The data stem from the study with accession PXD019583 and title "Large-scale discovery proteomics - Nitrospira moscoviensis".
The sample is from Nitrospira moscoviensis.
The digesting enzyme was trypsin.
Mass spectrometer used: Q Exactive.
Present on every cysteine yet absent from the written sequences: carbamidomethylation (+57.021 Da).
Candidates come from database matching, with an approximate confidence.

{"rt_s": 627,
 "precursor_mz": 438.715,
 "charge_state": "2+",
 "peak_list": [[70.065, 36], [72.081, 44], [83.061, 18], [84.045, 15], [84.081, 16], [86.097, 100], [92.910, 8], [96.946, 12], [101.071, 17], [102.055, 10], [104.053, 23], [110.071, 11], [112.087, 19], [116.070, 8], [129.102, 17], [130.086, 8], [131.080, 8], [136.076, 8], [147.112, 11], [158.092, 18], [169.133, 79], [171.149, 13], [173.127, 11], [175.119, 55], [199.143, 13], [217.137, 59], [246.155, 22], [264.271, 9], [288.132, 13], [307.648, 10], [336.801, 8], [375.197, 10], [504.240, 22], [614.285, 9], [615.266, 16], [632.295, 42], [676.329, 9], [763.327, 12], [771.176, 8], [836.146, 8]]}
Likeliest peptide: LMQEEAR - 0.99
Modifications: none
Molecular formula: C35H61N11O13S
Monoisotopic mass: 875.4171 Da
Matched intensity: 55%
Bond coverage: 6 of 6
Protein match: 1-deoxy-D-xylulose 5-phosphate reductoisomerase (dxr, A0A0K2GA35)
Location: 132-138
Protein's organism: Nitrospira moscoviensis
Order not shown by the fragments: none
Marked peaks: 86.097 = imm(L/I); 217.137 = a2+; 175.119 = y1+; 632.295 = y5+; 104.053 = imm(M); 504.240 = y4+; 246.155 = y2+; 112.087 = imm(R-NH3); 158.092 = y1-NH3+; 101.071 = imm(Q); 615.266 = y5-NH3+; 84.045 = imm(E-H2O); 763.327 = y6+; 307.648 = y5-H2O++; 375.197 = y3+; 102.055 = imm(E); 614.285 = y5-H2O+